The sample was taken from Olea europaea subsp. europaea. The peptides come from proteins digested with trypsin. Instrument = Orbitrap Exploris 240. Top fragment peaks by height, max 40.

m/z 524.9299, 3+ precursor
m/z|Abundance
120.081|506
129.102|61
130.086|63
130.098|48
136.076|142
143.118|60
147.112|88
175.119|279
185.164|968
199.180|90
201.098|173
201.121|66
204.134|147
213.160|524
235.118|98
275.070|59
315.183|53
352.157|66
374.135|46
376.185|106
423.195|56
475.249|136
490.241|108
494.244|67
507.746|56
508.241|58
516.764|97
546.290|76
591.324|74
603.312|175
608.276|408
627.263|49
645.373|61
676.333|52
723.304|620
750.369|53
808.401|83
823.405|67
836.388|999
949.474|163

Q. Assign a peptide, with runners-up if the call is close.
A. PHSVSVSEFGAVGDGK [99%]

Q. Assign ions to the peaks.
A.
120.081 → immonium F
603.312 → y7
204.134 → y2
475.249 → y5
490.241 → b5-H2O
376.185 → y4
235.118 → b2
147.112 → y1
546.290 → y6
823.405 → b8
130.086 → y1-NH3
129.102 → y1-H2O
750.369 → y8
676.333 → b7-H2O

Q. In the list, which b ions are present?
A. b2 and b8.

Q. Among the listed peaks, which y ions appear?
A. y1, y2, y4, y5, y6, y7 and y8.

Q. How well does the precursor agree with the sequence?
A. Taking 524.9266 as the calculated m/z, the error equals +6.3 ppm.

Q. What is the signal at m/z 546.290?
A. It is y6 at m/z 546.290: the last 6 residues (AVGDGK), charge 1+.